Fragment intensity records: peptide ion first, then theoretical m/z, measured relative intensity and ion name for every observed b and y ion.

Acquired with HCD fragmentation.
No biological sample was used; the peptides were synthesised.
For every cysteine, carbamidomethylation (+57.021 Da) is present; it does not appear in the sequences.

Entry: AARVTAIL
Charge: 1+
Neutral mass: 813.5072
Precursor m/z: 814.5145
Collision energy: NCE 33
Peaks
[683.420, 100] b7
[299.183, 95] b3
[570.336, 54] b6
[398.251, 21] b4
[143.081, 18] b2
[499.299, 13] b5
[245.186, 10] y2
[672.440, 8] y6

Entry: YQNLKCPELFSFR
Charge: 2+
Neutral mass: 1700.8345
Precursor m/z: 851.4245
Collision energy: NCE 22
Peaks
[1055.498, 100] y8
[895.467, 77] y7
[1183.593, 50] y9
[519.256, 49] b4
[807.382, 47] b6
[406.172, 37] b3
[705.864, 37] y11 2+
[292.129, 36] b2
[647.351, 18] b5
[1410.720, 17] y11
[556.288, 14] y4
[669.372, 12] y5
[409.219, 10] y3
[1296.677, 10] y10
[1033.477, 8] b8
[175.119, 7] y1
[769.893, 7] y12 2+
[322.187, 6] y2
[1146.561, 6] b9
[1293.630, 6] b10
[592.300, 5] y9 2+

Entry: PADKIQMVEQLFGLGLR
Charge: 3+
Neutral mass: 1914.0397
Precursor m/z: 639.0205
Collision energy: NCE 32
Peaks
[662.398, 100] y6
[515.330, 64] y5
[775.482, 35] y7
[903.541, 21] y8
[1032.584, 20] y9
[345.224, 17] y3
[570.790, 17] b10 2+
[784.402, 12] b7
[883.471, 11] b8
[458.309, 10] y4
[627.332, 10] b11 2+
[653.362, 10] b6
[175.119, 9] y1
[506.760, 9] b9 2+
[442.239, 8] b8 2+
[1012.513, 8] b9
[392.705, 7] b7 2+
[412.219, 7] b4
[284.124, 5] b3
[525.303, 5] b5
[1140.572, 5] b10
[169.097, 4] b2
[331.703, 4] y6 2+
[1131.652, 4] y10
[1253.656, 3] b11
[288.203, 2] y2
[752.421, 2] y13 2+
[909.501, 2] y16 2+
[1262.693, 1] y11

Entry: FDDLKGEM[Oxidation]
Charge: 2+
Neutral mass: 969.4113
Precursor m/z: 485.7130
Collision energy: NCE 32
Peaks
[823.350, 100] y7
[708.323, 91] y6
[166.053, 86] y1
[480.212, 81] y4
[263.103, 53] b2
[593.296, 51] y5
[378.130, 35] b3
[352.117, 13] y3

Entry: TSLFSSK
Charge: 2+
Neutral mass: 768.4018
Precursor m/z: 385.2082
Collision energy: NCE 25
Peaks
[581.329, 100] y5
[468.245, 61] y4
[668.361, 56] y6
[189.087, 41] b2
[321.177, 24] y3
[234.145, 10] y2
[147.113, 5] y1
[291.168, 5] y5 2+
[334.684, 3] y6 2+
[302.171, 2] b3

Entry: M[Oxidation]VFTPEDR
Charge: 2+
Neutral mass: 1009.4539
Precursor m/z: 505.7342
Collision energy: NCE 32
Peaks
[764.357, 100] y6
[516.241, 46] y4
[617.289, 35] y5
[247.111, 21] b2
[175.119, 19] y1
[290.146, 15] y2
[394.180, 14] b3
[863.426, 10] y7
[258.624, 7] y4 2+
[419.188, 2] y3
[495.227, 1] b4

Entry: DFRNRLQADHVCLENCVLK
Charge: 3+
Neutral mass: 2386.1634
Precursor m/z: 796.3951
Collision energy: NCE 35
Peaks
[558.781, 100] b9 2+
[147.113, 79] y1
[260.197, 52] y2
[877.923, 39] b14 2+
[627.310, 36] b10 2+
[501.267, 35] b8 2+
[676.845, 35] b11 2+
[934.945, 31] b15 2+
[756.860, 15] b12 2+
[1014.960, 13] b16 2+
[813.402, 12] b13 2+
[1116.554, 11] b9
[1064.494, 9] b17 2+
[359.265, 7] y3
[1035.496, 7] y8
[633.339, 6] y5
[1271.624, 6] y10
[519.296, 4] y4
[762.381, 4] y6
[875.466, 4] y7

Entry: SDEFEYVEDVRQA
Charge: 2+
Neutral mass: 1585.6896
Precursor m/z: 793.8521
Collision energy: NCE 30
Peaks
[979.484, 100] y8
[816.421, 85] y7
[332.109, 82] b3
[717.353, 80] y6
[473.283, 76] y4
[1108.527, 56] y9
[203.066, 50] b2
[374.215, 37] y3
[588.310, 32] y5
[608.220, 22] b5
[479.177, 21] b4
[1255.595, 21] y10
[771.283, 12] b6
[218.114, 5] y2
[1369.591, 4] b11
[628.301, 3] y10 2+
[870.352, 3] b7
[1384.638, 3] y11

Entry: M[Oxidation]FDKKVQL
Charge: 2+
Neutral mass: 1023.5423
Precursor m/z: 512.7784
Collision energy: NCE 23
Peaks
[447.231, 100] b7 2+
[765.396, 63] b6
[730.446, 48] y6
[260.160, 47] y2
[410.138, 37] b3
[615.419, 37] y5
[295.111, 27] b2
[666.328, 24] b5
[487.324, 14] y4
[877.514, 12] y7
[538.233, 11] b4
[132.102, 10] y1
[359.229, 8] y3
[383.202, 6] b6 2+
[893.455, 4] b7

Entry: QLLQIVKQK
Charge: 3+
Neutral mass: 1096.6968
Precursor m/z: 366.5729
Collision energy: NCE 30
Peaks
[502.335, 100] y4
[403.266, 92] y3
[242.150, 82] b2
[615.419, 79] y5
[275.171, 62] y2
[147.113, 53] y1
[428.784, 39] y7 2+
[355.234, 38] b3
[372.242, 23] y6 2+
[743.477, 21] y6
[251.671, 15] y4 2+
[308.213, 12] y5 2+

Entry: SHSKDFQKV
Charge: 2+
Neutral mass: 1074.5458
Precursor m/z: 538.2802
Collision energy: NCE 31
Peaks
[225.098, 100] b2
[851.462, 53] y7
[246.181, 38] y2
[830.379, 30] b7
[494.764, 23] y8 2+
[479.741, 20] b8 2+
[312.130, 16] b3
[702.321, 13] b6
[555.252, 11] b5
[440.225, 9] b4
[521.308, 9] y4